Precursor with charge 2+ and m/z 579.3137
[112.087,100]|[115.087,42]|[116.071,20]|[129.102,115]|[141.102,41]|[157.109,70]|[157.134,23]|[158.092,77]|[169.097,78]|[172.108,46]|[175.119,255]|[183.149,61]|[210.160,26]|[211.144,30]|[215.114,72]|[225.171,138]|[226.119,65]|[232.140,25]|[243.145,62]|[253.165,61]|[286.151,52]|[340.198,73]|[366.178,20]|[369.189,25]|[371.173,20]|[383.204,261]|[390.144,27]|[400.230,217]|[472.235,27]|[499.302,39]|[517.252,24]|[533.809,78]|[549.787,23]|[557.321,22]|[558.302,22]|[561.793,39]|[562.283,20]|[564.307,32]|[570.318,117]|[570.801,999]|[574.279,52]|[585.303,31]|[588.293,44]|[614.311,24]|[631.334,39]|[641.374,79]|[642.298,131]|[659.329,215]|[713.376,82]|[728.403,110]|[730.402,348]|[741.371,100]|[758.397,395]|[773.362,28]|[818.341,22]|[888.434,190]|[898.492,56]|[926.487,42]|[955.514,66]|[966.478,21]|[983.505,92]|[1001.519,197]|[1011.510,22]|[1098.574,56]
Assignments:
- 175.119: y1 +R
- 232.140: y2 +G
- 400.230: y4 +PA
- 499.302: y5 +V
- 641.374: y7 +AA
- 728.403: y8 +S
- 888.434: y9 +C[Carbamidomethyl]
- 1001.519: y10 +L
- 517.252: b4
- 588.293: b5 +A
- 659.329: b6 +A
- 758.397: b7 +V
- 926.487: b9 +PA
- 983.505: b10 +G
- 157.109: y1-H2O
- 158.092: y1-NH3
- 215.114: y2-NH3
- 286.151: y3-NH3
- 383.204: y4-NH3
- 253.165: b2-NH3
- 642.298: b6-NH3
- 741.371: b7-NH3
- 966.478: b10-NH3
- 631.334: a6
- 730.402: a7
- 898.492: a9
- 955.514: a10
- 570.801: precursor-NH3^2+
- 141.102: internal-PA-CO
- 169.097: internal-PA
- 226.119: internal-PAG
- 390.144: internal-C[Carbamidomethyl]SAA
- 112.087: imm. R-NH3
Candidate: RLC[Carbamidomethyl]SAAVPAGR
Estimated confidence: 99%
PTMs: carbamidomethylation on C3; Molecular formula: C47H84N18O14S; Precursor error: -0.6 ppm; Cleavages seen: 9 of 10; Residues the ladder does not order: P8-A9

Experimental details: The sample: run type: standard. Fragmentation type: HCD. The peptides are synthetic standards.